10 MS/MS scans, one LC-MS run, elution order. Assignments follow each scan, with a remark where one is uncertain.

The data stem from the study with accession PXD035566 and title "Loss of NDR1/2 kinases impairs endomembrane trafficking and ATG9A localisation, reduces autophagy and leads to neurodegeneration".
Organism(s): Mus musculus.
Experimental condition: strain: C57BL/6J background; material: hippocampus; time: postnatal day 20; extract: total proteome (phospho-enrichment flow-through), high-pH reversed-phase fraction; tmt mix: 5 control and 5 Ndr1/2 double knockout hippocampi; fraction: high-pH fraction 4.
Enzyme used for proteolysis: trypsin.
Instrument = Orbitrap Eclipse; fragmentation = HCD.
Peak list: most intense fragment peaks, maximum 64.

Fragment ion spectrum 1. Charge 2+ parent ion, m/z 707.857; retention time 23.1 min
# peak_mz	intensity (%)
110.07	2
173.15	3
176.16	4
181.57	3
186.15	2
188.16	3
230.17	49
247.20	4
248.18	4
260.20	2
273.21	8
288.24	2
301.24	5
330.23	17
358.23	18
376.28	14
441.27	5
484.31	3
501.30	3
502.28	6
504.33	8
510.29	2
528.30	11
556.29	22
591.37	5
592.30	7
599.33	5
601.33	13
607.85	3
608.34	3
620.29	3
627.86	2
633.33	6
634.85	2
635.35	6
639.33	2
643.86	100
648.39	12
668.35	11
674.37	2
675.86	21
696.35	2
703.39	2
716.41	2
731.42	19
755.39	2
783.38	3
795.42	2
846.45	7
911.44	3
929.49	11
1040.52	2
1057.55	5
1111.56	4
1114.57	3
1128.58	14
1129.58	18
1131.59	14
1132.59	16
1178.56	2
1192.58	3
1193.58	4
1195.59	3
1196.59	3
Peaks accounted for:
376.28	y1+ +K[TMT6plex]
504.33	y2+ +Q
591.37	y3+ +S
648.39	y4+ +G
795.42	y5+ +M[Oxidation]
358.23	b1+ +[TMT6plex]-Q
620.29	b3+ +M[Oxidation]D
731.42	y5-CH4SO+
846.45	y6-CH4SO+
441.27	b2-CH4SO+
556.29	b3-CH4SO+
330.23	a1+
592.30	a3+
675.86	p-CH4SO++
230.17	whole tag
Candidates: {"[TMT6plex]-QM[Oxidation]DM[Oxidation]GSQK[TMT6plex]": "near certain, 99%"}
Modified residues: a TMT 6/10/11-plex tag on the N-terminus, oxidation on M2, oxidation on M4 and a TMT 6/10/11-plex tag on K8 | Cleavages seen: 6 of 7 | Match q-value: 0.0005 | Protein match: Centriole, cilia and spindle-associated protein (Ccsap, Q8QZT2) | Residues whose order the peaks leave open: M2-D3

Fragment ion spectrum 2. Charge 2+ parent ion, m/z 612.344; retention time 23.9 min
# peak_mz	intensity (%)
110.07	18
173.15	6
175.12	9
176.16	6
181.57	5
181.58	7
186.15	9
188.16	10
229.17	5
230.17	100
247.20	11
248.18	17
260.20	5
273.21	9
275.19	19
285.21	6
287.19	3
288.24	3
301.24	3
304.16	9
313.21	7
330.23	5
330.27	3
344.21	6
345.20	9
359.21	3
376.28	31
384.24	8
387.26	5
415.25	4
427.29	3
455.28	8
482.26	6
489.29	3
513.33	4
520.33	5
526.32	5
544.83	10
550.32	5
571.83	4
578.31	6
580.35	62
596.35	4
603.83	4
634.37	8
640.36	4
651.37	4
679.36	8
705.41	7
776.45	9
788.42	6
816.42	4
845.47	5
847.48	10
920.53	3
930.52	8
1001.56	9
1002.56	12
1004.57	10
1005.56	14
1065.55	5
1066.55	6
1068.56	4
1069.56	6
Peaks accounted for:
376.28	y1+ +K[TMT6plex]
520.33	y3+ +GS
634.37	y4+ +N
705.41	y5+ +A
776.45	y6+ +A
847.48	y7+ +A
384.24	b2-CH4SO+
455.28	b3-CH4SO+
526.32	b4-CH4SO+
640.36	b5-CH4SO+
580.35	p-CH4SO++
603.83	p-NH3++
230.17	whole tag
Candidates: {"[TMT6plex]-M[Oxidation]AAANGSK[TMT6plex]": "very likely, 90%"}
Modified residues: a TMT 6/10/11-plex tag on the N-terminus, oxidation on M1 and a TMT 6/10/11-plex tag on K8 | Cleavages seen: 6 of 7 | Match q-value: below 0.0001 | Protein match: Poly(rC)-binding protein 4 (Pcbp4, P57724) | Residues whose order the peaks leave open: G6-S7

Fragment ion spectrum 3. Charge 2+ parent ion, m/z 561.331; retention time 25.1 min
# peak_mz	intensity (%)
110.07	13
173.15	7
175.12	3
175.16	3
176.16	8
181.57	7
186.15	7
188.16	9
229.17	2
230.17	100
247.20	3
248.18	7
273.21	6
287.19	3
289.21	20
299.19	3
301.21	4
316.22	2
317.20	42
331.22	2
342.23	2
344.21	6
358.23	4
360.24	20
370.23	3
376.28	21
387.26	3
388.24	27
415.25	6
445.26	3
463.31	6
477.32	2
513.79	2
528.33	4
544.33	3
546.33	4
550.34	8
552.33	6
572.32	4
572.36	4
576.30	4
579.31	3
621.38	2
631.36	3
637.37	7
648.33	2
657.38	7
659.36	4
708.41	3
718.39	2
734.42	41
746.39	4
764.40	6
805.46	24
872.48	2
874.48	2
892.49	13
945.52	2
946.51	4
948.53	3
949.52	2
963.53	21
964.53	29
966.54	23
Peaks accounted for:
376.28	y1+ +K[TMT6plex]
463.31	y2+ +S
550.34	y3+ +S
637.37	y4+ +S
734.42	y5+ +P
805.46	y6+ +A
317.20	b1+ +[TMT6plex]-S
388.24	b2+ +A
572.32	b4+ +PS
659.36	b5+ +S
746.39	b6+ +S
370.23	b2-H2O+
289.21	a1+
360.24	a2+
544.33	a4+
631.36	a5+
718.39	a6+
552.33	p-H2O++
230.17	whole tag
Candidates: {"[TMT6plex]-SAPSSSK[TMT6plex]": "near certain, 99%"}
Modified residues: a TMT 6/10/11-plex tag on the N-terminus and a TMT 6/10/11-plex tag on K7 | Cleavages seen: 6 of 6 | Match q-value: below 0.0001 | Residues whose order the peaks leave open: none

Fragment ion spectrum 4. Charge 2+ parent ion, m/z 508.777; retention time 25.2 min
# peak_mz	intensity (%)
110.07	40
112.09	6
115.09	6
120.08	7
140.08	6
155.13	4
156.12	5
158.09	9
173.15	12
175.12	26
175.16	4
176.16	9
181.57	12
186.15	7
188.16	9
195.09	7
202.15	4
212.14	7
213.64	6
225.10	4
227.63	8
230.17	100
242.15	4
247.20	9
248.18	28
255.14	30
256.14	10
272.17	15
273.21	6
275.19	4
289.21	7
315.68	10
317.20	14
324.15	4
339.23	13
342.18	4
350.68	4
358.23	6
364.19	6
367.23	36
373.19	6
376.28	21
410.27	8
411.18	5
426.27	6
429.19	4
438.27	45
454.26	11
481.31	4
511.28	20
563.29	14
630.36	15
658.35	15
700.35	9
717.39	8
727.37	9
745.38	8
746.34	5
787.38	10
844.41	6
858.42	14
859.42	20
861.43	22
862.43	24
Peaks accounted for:
175.12	y1+ +R
272.17	y2+ +P
563.29	y5+ +GFS
700.35	y6+ +H
350.68	y6++
317.20	b1+ +[TMT6plex]-S
454.26	b2+ +H
511.28	b3+ +G
658.35	b4+ +F
745.38	b5+ +S
373.19	b5++
158.09	y1-NH3+
255.14	y2-NH3+
342.18	y3-NH3+
727.37	b5-H2O+
364.19	b5-H2O++
289.21	a1+
426.27	a2+
630.36	a4+
717.39	a5+
429.19	int. HGFS
110.07	imm(H)
112.09	imm(R-NH3)
120.08	imm(F)
230.17	whole tag
Candidates: {"[TMT6plex]-SHGFSPR": "near certain, 99%"}
Modified residues: a TMT 6/10/11-plex tag on the N-terminus | Cleavages seen: 6 of 6 | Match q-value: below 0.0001 | Residues whose order the peaks leave open: none

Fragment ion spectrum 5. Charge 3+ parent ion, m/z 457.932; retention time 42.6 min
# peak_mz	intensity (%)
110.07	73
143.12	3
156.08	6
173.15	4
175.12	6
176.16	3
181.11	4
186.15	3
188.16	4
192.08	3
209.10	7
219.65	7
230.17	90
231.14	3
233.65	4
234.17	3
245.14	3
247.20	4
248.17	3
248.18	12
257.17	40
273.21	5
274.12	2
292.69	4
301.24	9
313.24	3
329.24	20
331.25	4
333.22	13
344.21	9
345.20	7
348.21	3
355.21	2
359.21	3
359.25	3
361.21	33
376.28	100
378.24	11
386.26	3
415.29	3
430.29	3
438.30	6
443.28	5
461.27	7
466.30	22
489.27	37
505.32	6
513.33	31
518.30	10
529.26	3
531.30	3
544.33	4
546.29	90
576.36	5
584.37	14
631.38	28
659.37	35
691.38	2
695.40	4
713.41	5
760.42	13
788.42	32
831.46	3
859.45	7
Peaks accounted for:
376.28	y1+ +K[TMT6plex]
513.33	y2+ +H
257.17	y2++
584.37	y3+ +A
292.69	y3++
713.41	y4+ +E
361.21	b1+ +[TMT6plex]-M
489.27	b2+ +Q
546.29	b3+ +G
659.37	b4+ +L
788.42	b5+ +E
859.45	b6+ +A
359.25	y1-NH3+
695.40	y4-H2O+
348.21	y4-H2O++
529.26	b3-NH3+
333.22	a1+
461.27	a2+
518.30	a3+
631.38	a4+
760.42	a5+
831.46	a6+
181.11	int. AH-CO
209.10	int. AH
110.07	imm(H)
230.17	whole tag
Candidates: {"[TMT6plex]-MQGLEAHK[TMT6plex]": "near certain, 99%"}
Modified residues: a TMT 6/10/11-plex tag on the N-terminus and a TMT 6/10/11-plex tag on K8 | Cleavages seen: 7 of 7 | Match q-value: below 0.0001 | Protein match: Tricarboxylate transport protein, mitochondrial (Slc25a1, Q8JZU2) | Residues whose order the peaks leave open: none

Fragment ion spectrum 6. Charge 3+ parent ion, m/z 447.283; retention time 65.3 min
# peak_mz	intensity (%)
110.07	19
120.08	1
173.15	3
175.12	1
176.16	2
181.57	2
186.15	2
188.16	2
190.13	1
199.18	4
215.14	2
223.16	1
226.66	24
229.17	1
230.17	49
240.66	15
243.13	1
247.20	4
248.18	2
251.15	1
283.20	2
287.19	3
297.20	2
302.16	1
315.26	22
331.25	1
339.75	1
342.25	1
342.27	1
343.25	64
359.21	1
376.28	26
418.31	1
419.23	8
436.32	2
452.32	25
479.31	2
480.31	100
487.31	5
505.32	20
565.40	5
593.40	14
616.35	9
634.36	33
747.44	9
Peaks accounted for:
376.28	y1+ +K[TMT6plex]
505.32	y2+ +E
634.36	y3+ +E
747.44	y4+ +I
343.25	b1+ +[TMT6plex]-L
480.31	b2+ +H
240.66	b2++
593.40	b3+ +L
297.20	b3++
487.31	y2-H2O+
616.35	y3-H2O+
315.26	a1+
452.32	a2+
565.40	a3+
215.14	int. IE-CO
223.16	int. HL-CO
243.13	int. IE
251.15	int. HL
110.07	imm(H)
230.17	whole tag
Candidates: {"[TMT6plex]-LHLIEEK[TMT6plex]": "toss-up, 45%", "[TMT6plex]-LHILEEK[TMT6plex]": "toss-up, 45%", "[TMT6plex]-IHILEEK[TMT6plex]": "long shot, 5%"}

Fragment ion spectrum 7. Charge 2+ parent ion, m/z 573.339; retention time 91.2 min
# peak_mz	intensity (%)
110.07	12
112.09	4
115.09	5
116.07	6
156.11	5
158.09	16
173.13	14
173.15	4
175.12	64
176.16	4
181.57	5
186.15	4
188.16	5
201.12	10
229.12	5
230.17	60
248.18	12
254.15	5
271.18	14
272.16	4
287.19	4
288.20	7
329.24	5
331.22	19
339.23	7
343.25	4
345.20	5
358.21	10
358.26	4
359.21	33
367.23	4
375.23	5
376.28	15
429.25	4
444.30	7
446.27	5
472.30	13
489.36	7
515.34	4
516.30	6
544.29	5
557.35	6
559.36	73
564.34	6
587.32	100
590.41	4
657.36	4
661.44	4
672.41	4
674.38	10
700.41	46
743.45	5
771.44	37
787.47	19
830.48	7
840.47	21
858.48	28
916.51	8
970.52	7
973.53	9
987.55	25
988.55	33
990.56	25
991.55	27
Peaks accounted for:
175.12	y1+ +R
288.20	y2+ +L
375.23	y3+ +S
446.27	y4+ +A
559.36	y5+ +L
674.38	y6+ +D
787.47	y7+ +L
359.21	b1+ +[TMT6plex]-E
472.30	b2+ +L
587.32	b3+ +D
700.41	b4+ +L
771.44	b5+ +A
858.48	b6+ +S
158.09	y1-NH3+
271.18	y2-NH3+
358.21	y3-NH3+
429.25	y4-NH3+
657.36	y6-NH3+
840.47	b6-H2O+
331.22	a1+
444.30	a2+
672.41	a4+
743.45	a5+
830.48	a6+
564.34	p-H2O++
173.13	int. SL-CO
201.12	int. SL
229.12	int. LD
254.15	int. LAS-H2O
272.16	int. LAS
112.09	imm(R-NH3)
230.17	whole tag
Candidates: {"[TMT6plex]-ELDLASLR": "near certain, 99%"}
Modified residues: a TMT 6/10/11-plex tag on the N-terminus | Cleavages seen: 7 of 7 | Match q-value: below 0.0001 | Protein match: Retinol dehydrogenase 14 (Rdh14, Q9ERI6) | Residues whose order the peaks leave open: none

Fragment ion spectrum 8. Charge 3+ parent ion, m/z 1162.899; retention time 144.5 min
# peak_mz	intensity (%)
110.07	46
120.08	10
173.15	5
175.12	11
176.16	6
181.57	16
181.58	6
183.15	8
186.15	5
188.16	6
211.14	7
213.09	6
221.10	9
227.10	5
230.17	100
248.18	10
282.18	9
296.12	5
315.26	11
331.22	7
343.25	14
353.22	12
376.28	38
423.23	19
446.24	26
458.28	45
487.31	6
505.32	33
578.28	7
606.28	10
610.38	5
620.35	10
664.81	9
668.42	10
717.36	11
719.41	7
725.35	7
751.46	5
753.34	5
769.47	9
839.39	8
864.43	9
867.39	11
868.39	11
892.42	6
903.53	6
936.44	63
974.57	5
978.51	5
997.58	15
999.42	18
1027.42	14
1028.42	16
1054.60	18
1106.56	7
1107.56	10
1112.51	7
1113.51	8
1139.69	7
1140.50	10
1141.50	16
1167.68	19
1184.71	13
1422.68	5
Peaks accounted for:
175.12	y1+ +R
423.23	y3+ +TF
839.39	y7+
936.44	y8+ +P
343.25	b1+ +[TMT6plex]-I
458.28	b2+ +D
668.42	b4+ +PL
769.47	b5+ +T
997.58	b7+ +LD
1054.60	b8+ +G
1167.68	b9+ +L
751.46	b5-H2O+
315.26	a1+
1139.69	a9+
110.07	imm(H)
120.08	imm(F)
230.17	whole tag
Candidates: {"[TMT6plex]-IDPLTLDGLHM[Oxidation]LNDPDM[Oxidation]VLADPATEDTFR": "very likely, 90%"}
Modified residues: a TMT 6/10/11-plex tag on the N-terminus, oxidation on M11 and oxidation on M17 | Cleavages seen: 11 of 28 | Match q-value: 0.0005 | Protein match: CREB-regulated transcription coactivator 1 (Crtc1, Q68ED7) | Residues whose order the peaks leave open: P3-L4, L6-D7, H10-D21, A23-D26, T27-F28

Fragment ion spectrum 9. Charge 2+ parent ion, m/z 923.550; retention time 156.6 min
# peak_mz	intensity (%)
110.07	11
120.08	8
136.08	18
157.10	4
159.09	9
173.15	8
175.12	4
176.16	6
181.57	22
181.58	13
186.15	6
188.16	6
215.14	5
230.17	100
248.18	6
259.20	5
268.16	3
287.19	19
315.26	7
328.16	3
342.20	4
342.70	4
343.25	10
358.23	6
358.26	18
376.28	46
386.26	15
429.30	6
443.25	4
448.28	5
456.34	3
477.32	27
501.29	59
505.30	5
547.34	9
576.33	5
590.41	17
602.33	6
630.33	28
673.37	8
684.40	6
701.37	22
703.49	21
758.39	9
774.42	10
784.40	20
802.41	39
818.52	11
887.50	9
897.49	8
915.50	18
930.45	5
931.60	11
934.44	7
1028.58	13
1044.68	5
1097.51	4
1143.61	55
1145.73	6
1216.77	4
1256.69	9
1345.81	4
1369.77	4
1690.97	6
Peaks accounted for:
376.28	y1+ +K[TMT6plex]
477.32	y2+ +T
590.41	y3+ +L
703.49	y4+ +I
818.52	y5+ +D
931.60	y6+ +I
1044.68	y7+ +I
1145.73	y8+ +T
1216.77	y9+ +A
1345.81	y10+ +E
287.19	b1+ +[TMT6plex]-G
386.26	b2+ +V
501.29	b3+ +D
630.33	b4+ +E
701.37	b5+ +A
802.41	b6+ +T
915.50	b7+ +I
1028.58	b8+ +I
1143.61	b9+ +D
1256.69	b10+ +I
1369.77	b11+ +L
784.40	b6-H2O+
897.49	b7-H2O+
259.20	a1+
358.26	a2+
602.33	a4+
673.37	a5+
774.42	a6+
887.50	a7+
215.14	int. TI
342.20	int. IID
443.25	int. TIID
230.17	whole tag
Candidates: {"[TMT6plex]-GVDEATIIDILTK[TMT6plex]": "near certain, 99%"}
Modified residues: a TMT 6/10/11-plex tag on the N-terminus and a TMT 6/10/11-plex tag on K13 | Cleavages seen: 12 of 12 | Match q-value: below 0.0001 | Protein match: Annexin A1 (Anxa1, P10107) | Residues whose order the peaks leave open: none

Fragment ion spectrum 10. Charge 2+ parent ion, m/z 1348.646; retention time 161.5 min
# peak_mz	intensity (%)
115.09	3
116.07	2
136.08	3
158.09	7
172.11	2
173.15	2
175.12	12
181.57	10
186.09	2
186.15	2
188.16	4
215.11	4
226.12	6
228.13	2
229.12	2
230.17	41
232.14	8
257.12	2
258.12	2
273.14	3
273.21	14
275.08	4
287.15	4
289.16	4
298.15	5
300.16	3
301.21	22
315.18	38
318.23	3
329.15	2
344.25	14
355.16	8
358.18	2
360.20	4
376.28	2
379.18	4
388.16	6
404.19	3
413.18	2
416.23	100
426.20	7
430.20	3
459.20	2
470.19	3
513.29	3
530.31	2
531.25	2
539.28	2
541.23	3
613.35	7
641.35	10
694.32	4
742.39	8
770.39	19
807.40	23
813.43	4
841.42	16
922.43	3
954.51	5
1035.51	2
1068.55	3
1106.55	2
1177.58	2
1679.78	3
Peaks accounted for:
175.12	y1+ +R
232.14	y2+ +G
379.18	y3+ +M[Oxidation]
301.21	b1+ +[TMT6plex]-A
416.23	b2+ +D
513.29	b3+ +P
641.35	b4+ +Q
770.39	b5+ +E
841.42	b6+ +A
954.51	b7+ +I
1068.55	b8+ +N
158.09	y1-NH3+
215.11	y2-NH3+
315.18	y3-CH4SO+
430.20	y4-CH4SO+
531.25	y5-CH4SO+
694.32	y6-CH4SO+
807.40	y7-CH4SO+
922.43	y8-CH4SO+
1035.51	y9-CH4SO+
1106.55	y10-CH4SO+
1177.58	y11-CH4SO+
273.21	a1+
613.35	a4+
742.39	a5+
813.43	a6+
186.09	int. NA
226.12	int. PQ
228.13	int. IN
229.12	int. ID
257.12	int. NAA
275.08	int. NC[Carbamidomethyl]
300.16	int. AID
329.15	int. QEA
355.16	int. PQE
388.16	int. INC[Carbamidomethyl]
426.20	int. PQEA
459.20	int. AINC[Carbamidomethyl]
470.19	int. DPQE
539.28	int. PQEAI
136.08	imm(Y)
230.17	whole tag
Candidates: {"[TMT6plex]-ADPQEAINC[Carbamidomethyl]LNAAIDIYTDM[Oxidation]GR": "near certain, 99%"}
Modified residues: a TMT 6/10/11-plex tag on the N-terminus, carbamidomethylation on C9 and oxidation on M20 | Cleavages seen: 11 of 21 | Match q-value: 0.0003 | Protein match: Beta-soluble NSF attachment protein (Napb, P28663) | Residues whose order the peaks leave open: C9-D19